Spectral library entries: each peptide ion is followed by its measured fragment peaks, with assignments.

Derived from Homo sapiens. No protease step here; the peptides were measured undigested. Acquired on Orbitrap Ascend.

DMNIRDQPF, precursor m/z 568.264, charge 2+
120.081	9	Imm-F
129.102	7	?
136.062	11	?
136.076	53	?
141.066	11	?
147.044	6	?
165.055	35	?
169.134	6	?
171.077	12	?
182.081	62	?
183.149	20	?
187.145	10	?
197.129	9	?
211.144	9	?
213.087	7	?
215.139	7	?
219.080	19	a2
229.131	5	?
245.113	7	?
247.107	16	?
263.139	47	y2
269.125	9	?
270.109	12	?
293.113	60	?
312.156	8	?
326.170	7	?
330.166	8	?
339.203	33	?
361.117	7	b3
381.142	10	?
398.167	7	?
399.153	7	?
416.179	8	?
427.220	12	?
451.184	10	?
454.230	9	?
469.196	7	?
479.264	5	?
511.308	12	?
540.305	22	?
579.244	9	?
597.253	14	?
626.319	8	?
650.349	9	?
662.328	12	y5
668.362	28	?
723.332	5	?
725.383	13	?
745.331	15	b6
758.368	8	?
775.413	9	y6
789.386	7	?
807.389	10	?
808.420	15	?
826.430	15	?
845.396	19	a7
856.361	6	b7-NH3
872.426	8	y7-NH3
873.387	90	b7
889.455	37	y7
937.464	21	?
955.468	25	?
1023.603	21	?
1134.681	100	?
Estimated confidence: near certain, 99%

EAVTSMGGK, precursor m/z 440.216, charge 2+
110.071	8	?
112.051	4	?
127.086	5	?
129.066	4	?
129.102	11	y1-H2O
136.076	10	?
143.118	4	?
155.082	11	?
173.093	9	a2
173.129	4	?
175.120	6	?
183.114	6	?
184.074	5	?
201.124	5	?
204.134	4	y2
213.105	4	?
224.950	4	?
233.225	4	?
256.128	4	?
261.156	11	y3
326.187	6	?
329.237	5	?
364.730	7	?
365.146	7	?
392.196	9	y4
404.229	7	?
404.730	8	?
421.834	13	?
429.713	5	?
431.717	6	?
457.253	10	?
462.490	5	?
479.230	19	y5
499.220	6	?
580.277	49	y6
653.369	15	?
679.346	8	y7
710.397	15	?
879.472	100	?
Estimated confidence: near certain, 99%

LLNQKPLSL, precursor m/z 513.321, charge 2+
120.081	47	?
129.102	31	?
132.102	10	y1
133.032	12	?
136.062	9	?
136.076	54	?
150.058	28	?
157.097	46	?
165.055	12	?
182.082	10	?
183.113	7	?
185.093	14	?
199.181	50	a2
200.139	9	?
201.123	19	y2-H2O
219.134	22	y2
223.108	23	?
227.176	14	b2
229.155	12	?
233.129	20	?
237.091	38	?
243.109	13	?
249.160	17	?
261.124	8	?
263.139	8	?
265.155	18	?
348.156	23	?
371.205	7	?
387.721	17	?
395.228	7	?
429.272	14	y4
457.274	7	?
461.243	9	?
495.264	19	?
499.774	8	?
504.756	13	?
557.367	16	y5
565.302	50	?
581.344	6	?
605.367	9	?
611.208	7	?
664.404	7	?
676.379	12	?
678.386	57	?
682.404	8	?
685.423	11	y6
702.419	8	?
730.270	7	?
771.443	19	?
773.434	9	?
774.435	28	?
777.428	7	?
782.443	9	y7-NH3
789.450	17	?
796.456	13	?
797.471	22	?
799.469	86	y7
841.451	82	?
876.484	21	?
896.490	7	?
912.556	12	y8
938.501	100	?
1024.693	18	?
1025.535	31	?
Estimated confidence: near certain, 99%

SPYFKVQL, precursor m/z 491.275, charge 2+
119.049	4	?
120.081	9	Imm-F
129.102	15	?
132.102	8	y1
133.086	3	?
136.076	47	Imm-Y
147.044	3	?
157.097	52	a2
165.055	10	?
182.081	17	?
183.150	4	?
185.092	16	b2
195.113	8	?
199.181	5	?
228.134	6	int. VQ
233.129	21	int. PY-CO
242.150	11	y2-H2O
243.135	9	y2-NH3
245.186	3	?
260.161	4	y2
261.124	8	int. PY
263.140	3	?
276.171	8	int. FK
283.144	7	?
295.166	4	?
330.145	4	b3-H2O
342.203	3	y3-NH3
348.156	9	b3
359.230	4	y3
375.240	5	int. FKV
391.216	4	?
439.237	8	int. YFK
441.248	5	?
470.298	6	y4-NH3
487.324	21	y4
495.224	8	b4
512.250	4	?
520.294	4	?
538.303	29	int. YFKV
556.274	3	?
617.365	5	y5-NH3
623.362	6	?
634.393	57	y5
647.317	3	?
666.363	15	?
669.356	4	?
684.365	5	?
704.378	5	b6-H2O
708.451	8	?
722.385	5	b6
734.350	10	?
736.447	30	?
738.299	4	?
780.431	9	y6-NH3
784.436	5	?
797.457	73	y6
804.428	4	?
848.452	4	?
850.443	8	b7
894.509	100	y7
963.532	9	?
981.538	27	precursor
981.624	13	?
1246.645	5	?
Estimated confidence: near certain, 99%

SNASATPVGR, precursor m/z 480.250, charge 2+
110.071	3	?
112.051	8	?
115.050	4	?
126.764	3	?
129.102	11	?
136.062	5	?
141.066	3	?
157.061	8	?
158.093	3	y1-NH3
167.045	3	?
173.129	3	?
174.088	9	a2
175.119	7	y1
185.056	8	b2-NH3
187.107	4	?
193.967	6	?
197.128	4	int. PV
202.083	38	b2
212.352	3	?
215.140	6	?
223.065	4	?
228.099	7	?
232.140	4	y2
240.134	3	?
254.151	3	int. PVG
256.093	4	b3-NH3
273.120	14	b3
306.092	4	?
315.130	11	?
325.115	8	?
331.210	3	y3
335.189	3	y7-H2O²⁺
343.857	3	?
346.807	3	?
366.704	26	?
379.536	3	?
386.737	4	?
396.152	5	?
411.235	4	y4-NH3
422.254	7	?
428.228	6	?
428.262	47	y4
462.733	10	?
471.232	3	?
471.269	6	?
472.247	10	?
485.286	4	?
497.198	4	?
508.372	3	?
529.310	39	y5
574.336	4	?
582.337	5	y6-H2O
600.347	69	y6
635.351	4	?
645.370	8	?
669.368	8	y7-H2O
687.379	93	y7
703.375	8	?
716.406	9	?
732.408	5	?
740.409	7	y8-H2O
758.417	72	y8
832.423	14	?
958.530	100	?
Estimated confidence: near certain, 99%